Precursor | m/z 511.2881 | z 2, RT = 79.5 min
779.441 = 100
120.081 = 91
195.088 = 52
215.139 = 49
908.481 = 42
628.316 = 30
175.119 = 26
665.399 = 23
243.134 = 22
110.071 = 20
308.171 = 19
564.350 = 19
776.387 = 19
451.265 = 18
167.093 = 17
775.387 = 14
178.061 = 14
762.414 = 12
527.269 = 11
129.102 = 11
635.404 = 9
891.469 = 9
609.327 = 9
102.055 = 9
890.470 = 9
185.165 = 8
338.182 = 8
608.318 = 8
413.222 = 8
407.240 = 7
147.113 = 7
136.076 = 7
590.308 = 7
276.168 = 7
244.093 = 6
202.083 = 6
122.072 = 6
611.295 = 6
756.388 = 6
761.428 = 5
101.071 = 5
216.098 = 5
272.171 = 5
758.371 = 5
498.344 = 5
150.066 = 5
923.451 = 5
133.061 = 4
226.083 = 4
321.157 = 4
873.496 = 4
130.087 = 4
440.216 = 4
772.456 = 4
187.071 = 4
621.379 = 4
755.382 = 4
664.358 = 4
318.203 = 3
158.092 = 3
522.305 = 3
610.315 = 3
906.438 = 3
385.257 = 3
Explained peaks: 175.119 y1+ +R, 338.182 y2+ +Y, 451.265 y3+ +L, 564.350 y4+ +L, 665.399 y5+ +T, 779.441 y6+ +N, 908.481 y7+ +E, 243.134 b2+ +LE, 158.092 y1-NH3+, 321.157 y2-NH3+, 761.428 y6-H2O+, 762.414 y6-NH3+, 890.470 y7-H2O+, 440.216 b4-H2O+, 215.139 a2+, 216.098 int NT, 226.083 int EN-H2O, 244.093 int EN, 102.055 Imm-E, 136.076 Imm-Y, 891.469 y7-H2O+ 13C
Match: LENTLLYR (prob. 99%)
Modified residues: none; Molecular formula: C46H76N12O14; Matched intensity: 45%; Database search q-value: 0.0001; Species: Saccharomyces cerevisiae; Observed mass: 1020.562 Da; Order taken from the database: none
Another precursor seems to contribute: GHLVSNFFTNHTR (3+), giving 195.088 b2+, 276.168 y2+, 308.171 b3+, 407.240 b4+, 413.222 y3+, 527.269 y4+, 608.318 b6+, 628.316 y5+, 755.382 b7+, 775.387 y6+

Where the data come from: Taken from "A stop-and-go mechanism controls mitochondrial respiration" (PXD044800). Organism of origin: Saccharomyces cerevisiae. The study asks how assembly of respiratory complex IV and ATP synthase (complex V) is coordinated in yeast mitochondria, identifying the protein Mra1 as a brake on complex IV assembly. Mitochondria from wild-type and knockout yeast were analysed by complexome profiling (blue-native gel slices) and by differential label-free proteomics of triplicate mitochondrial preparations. The sample: material: mitochondria. The enzyme used for digestion was trypsin. What were the spectra measured on? Orbitrap Exploris 480.